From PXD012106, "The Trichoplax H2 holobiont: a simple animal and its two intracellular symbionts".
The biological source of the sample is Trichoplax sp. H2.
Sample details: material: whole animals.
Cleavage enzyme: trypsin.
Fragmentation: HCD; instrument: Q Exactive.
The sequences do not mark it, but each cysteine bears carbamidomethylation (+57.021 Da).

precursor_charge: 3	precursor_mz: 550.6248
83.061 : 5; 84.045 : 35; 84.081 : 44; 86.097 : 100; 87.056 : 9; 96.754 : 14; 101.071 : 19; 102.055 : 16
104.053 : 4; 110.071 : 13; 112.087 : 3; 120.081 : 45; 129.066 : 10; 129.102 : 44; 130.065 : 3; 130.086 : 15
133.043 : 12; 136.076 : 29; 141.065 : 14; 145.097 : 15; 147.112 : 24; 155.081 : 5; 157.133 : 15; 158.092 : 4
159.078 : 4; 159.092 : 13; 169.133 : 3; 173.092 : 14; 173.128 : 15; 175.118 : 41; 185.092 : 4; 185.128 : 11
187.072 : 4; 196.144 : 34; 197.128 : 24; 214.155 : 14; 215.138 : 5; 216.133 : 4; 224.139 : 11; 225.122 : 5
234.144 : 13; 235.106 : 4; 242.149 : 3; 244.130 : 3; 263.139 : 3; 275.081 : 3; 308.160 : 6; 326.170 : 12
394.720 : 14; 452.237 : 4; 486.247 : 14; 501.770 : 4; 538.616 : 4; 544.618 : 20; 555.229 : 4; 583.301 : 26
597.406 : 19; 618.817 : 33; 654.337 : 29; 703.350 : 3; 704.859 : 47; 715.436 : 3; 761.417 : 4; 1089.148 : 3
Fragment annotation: 175.118 -> y_1 +R, 394.720 -> y_6++, 452.237 -> y_7++ +D, 501.770 -> y_8++ +V, 583.301 -> y_9++ +Y, 618.817 -> y_10++ +A, 654.337 -> y_11++ +A, 704.859 -> y_12++ +T, 242.149 -> b_2 +QL, 158.092 -> y_1-NH3, 308.160 -> y_5-NH3++, 224.139 -> b_2-H2O, 225.122 -> b_2-NH3, 326.170 -> b_3-NH3, 101.071 -> a_1, 214.155 -> a_2, 544.618 -> parent-H2O+++, 145.097 -> internal TA-CO, 155.081 -> internal TA-H2O, 173.092 -> internal TA, 197.128 -> internal LT-H2O, 215.138 -> internal LT, 235.106 -> internal AY, 244.130 -> internal TAA, 263.139 -> internal YV, 84.045 -> immonium E-H2O, 86.097 -> immonium L/I, 87.056 -> immonium N, 102.055 -> immonium E, 112.087 -> immonium R-NH3, 136.076 -> immonium Y
Sequence: QLTAAYVDRENTIR - 99%
Modifications: none
Formula: C70H116N22O24
Backbone bonds with an ion: 8 of 13
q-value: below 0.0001
Precursor neutral mass: 1648.853 Da
Residues the ladder does not order: Q1-L2, R9-I13